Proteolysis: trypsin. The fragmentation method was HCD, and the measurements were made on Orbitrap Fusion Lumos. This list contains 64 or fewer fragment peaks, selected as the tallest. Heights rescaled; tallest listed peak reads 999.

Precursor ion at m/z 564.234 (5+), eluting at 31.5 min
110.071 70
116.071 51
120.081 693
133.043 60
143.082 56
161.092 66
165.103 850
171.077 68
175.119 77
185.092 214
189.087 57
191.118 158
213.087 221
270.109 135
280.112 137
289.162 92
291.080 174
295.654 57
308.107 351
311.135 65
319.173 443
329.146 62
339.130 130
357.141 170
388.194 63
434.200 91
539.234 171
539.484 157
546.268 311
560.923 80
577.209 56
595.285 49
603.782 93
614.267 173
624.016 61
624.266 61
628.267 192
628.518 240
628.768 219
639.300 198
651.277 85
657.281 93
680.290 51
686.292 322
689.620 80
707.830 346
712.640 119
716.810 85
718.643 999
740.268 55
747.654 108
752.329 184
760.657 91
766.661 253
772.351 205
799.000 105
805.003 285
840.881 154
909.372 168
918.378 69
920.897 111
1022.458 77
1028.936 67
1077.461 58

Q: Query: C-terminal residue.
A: It is arginine (R).

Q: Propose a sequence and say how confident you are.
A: FC[Carbamidomethyl]PDGSPSEC[Carbamidomethyl]HEHADC[Carbamidomethyl]VLERDGSR
P(correct): 99%
Next best: none close

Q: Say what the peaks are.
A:
718.64	y18 3+
120.08	Imm-F
319.17	y3
308.11	b2
707.83	y12 2+
686.29	y17 3+
546.27	y9 2+
805.00	y21 3+
766.66	y20 3+
213.09	int. PD
185.09	int. SP
772.35	y13 2+
639.30	y11 2+
614.27	y15 3+
357.14	int. PDGS
840.88	y14 2+
280.11	a2
270.11	int. PDG
920.90	y15 2+
747.65	y19 3+
657.28	y16 3+
603.78	y10 2+
434.20	y4
560.92	y14 3+
175.12	y1
110.07	Imm-H
1028.94	y17 2+
329.15	int. GSPS
133.04	Imm-C(cam)
1077.46	y18 2+
295.65	y5 2+
577.21	b5
740.27	int. PSEC[Carbamidomethyl]HE

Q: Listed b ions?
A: b2 and b5.

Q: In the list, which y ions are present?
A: y1, y3, y4, y5, y9, y10, y11, y12, y13, y14, y15, y16, y17, y18, y19, y20 and y21.

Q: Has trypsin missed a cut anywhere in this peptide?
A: 1, after R20.

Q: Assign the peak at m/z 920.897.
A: The m/z 920.897 peak is y15 2+, meaning the last 15 residues (CHEHADCVLERDGSR), charge 2+.